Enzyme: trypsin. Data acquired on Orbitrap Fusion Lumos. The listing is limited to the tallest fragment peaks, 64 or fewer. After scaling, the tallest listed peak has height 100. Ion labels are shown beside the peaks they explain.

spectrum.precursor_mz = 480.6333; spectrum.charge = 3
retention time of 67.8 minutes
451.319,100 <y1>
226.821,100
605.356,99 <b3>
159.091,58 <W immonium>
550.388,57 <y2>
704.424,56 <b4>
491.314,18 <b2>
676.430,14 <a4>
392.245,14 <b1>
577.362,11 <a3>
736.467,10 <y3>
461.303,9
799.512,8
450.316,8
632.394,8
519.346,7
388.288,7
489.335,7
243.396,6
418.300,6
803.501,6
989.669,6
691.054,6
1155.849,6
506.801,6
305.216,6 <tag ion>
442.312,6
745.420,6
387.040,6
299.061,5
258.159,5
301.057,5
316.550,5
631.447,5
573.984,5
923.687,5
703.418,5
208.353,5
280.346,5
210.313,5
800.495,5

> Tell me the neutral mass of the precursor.
1438.878 Da, where the mass equals 3 times (m/z − 1.00728).

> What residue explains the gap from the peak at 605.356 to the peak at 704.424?
The gap comes to 99.068. The residue that fits is valine (V), residue mass 99.068.

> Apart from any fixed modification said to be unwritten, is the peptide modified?
Yes, namely a TMTpro tag on the N-terminus and a TMTpro tag on K7.

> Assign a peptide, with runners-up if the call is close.
1. (tmtpro)-SVNVWVK(tmtpro) [almost certain, 99%]